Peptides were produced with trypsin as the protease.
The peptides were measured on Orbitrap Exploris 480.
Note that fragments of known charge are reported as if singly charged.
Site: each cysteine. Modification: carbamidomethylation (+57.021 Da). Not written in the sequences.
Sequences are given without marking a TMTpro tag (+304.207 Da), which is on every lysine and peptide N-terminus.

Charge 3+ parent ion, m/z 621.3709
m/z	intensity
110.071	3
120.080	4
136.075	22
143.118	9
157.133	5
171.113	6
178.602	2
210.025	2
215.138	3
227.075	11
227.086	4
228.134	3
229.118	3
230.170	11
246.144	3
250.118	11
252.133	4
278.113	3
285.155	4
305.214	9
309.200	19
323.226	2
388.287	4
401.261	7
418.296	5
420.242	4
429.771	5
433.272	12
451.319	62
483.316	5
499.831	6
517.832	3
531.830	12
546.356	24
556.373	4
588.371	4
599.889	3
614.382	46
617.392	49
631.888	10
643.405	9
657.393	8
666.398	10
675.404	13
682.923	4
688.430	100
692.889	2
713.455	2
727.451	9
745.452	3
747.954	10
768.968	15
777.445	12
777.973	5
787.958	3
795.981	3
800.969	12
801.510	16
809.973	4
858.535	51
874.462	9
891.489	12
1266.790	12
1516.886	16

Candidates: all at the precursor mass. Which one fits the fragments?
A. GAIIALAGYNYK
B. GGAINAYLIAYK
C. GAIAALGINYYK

GAIAALGINYYK (C).

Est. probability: 0.99
Annotated peaks: 136.08 is imm(Y), 143.12 is internal LG-CO, 171.11 is internal LG, 228.13 is internal IN, 250.12 is internal NY-CO, 278.11 is internal NY, 285.16 is internal GIN, 305.21 is cleaved tag, 433.27 is b2, 451.32 is y1, 546.36 is b3, 614.38 is y2, 617.39 is b4, 688.43 is b5, 777.45 is y3, 801.51 is b6, 858.54 is b7, 874.46 is y4-NH3, 891.49 is y4